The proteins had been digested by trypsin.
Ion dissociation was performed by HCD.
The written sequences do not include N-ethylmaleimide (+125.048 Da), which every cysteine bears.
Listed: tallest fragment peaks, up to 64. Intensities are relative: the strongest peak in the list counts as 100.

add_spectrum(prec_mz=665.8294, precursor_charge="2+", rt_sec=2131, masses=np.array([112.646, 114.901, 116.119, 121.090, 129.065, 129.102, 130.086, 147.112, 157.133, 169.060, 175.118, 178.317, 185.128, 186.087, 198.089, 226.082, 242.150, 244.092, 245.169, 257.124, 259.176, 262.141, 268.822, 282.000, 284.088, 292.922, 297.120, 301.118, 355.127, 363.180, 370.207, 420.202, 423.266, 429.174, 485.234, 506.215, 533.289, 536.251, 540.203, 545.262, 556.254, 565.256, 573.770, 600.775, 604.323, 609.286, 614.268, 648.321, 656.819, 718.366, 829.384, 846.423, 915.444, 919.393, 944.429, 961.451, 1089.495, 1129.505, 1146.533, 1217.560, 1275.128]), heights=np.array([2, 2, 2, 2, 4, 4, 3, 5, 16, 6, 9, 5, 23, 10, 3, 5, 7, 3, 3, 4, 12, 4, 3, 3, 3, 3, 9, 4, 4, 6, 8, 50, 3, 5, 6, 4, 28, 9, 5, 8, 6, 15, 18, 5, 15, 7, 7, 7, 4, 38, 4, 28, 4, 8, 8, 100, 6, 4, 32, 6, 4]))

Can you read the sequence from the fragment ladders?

The neutral mass of the precursor (m/z 665.8294, 2+) is 1329.644 Da.

Reading the y ions from the C-terminus, with water plus a proton (19.018) as the start:
y1 175.118: +156.100 = R
y3 363.180: +188.062 = possibly G + M, or S + T (order not shown)
y4 420.202: +57.022 = G
y5 533.289: +113.087 = L/I
y6 604.323: +71.034 = A
y7 718.366: +114.043 = N
y8 846.423: +128.057 = Q
y9 961.451: +115.028 = D
y11 1146.533: +185.082 = possibly A + N, or G + Q (order not shown)
y12 1217.560: +71.027 = A
Last y -> MH+ (whole peptide): 113.09 = L/I

Stepping through the b ions from the N-terminus, beginning from a proton (1.007):
b2 185.128: +184.121 = possibly A + L/I (order not shown)
b3 242.150: +57.022 = G
b4 370.207: +128.057 = Q
b5 485.234: +115.027 = D

Putting the steps together: LAGQDQNALG(188.062 Da)R. This is not a full sequence. Mass does not tell L from I, so L stands for either.

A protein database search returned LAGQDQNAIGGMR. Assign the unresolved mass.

GM accounts for the 188.062 gap (calc. 188.062).
Whole peptide: calculated 1329.646 Da, measured 1329.644.

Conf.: confident
Peak assignments: internal AG at 129.065, a2 at 157.133, y1 at 175.118, b2 at 185.128, internal GQ at 186.087, b3 at 242.150, internal QD at 244.092, internal AGQ at 257.124, y3 at 363.180, b4 at 370.207, y4 at 420.202, internal GQDQ at 429.174, b5 at 485.234, y5 at 533.289, y10-18(2+) at 536.251, y10(2+) at 545.262, y11-17(2+) at 565.256, y11(2+) at 573.770, y12-17(2+) at 600.775, y6 at 604.323, y12(2+) at 609.286, precursor-18(2+) at 656.819, y7 at 718.366, y8 at 846.423, y9-17 at 944.429, y9 at 961.451, y11-17 at 1129.505, y11 at 1146.533, y12 at 1217.560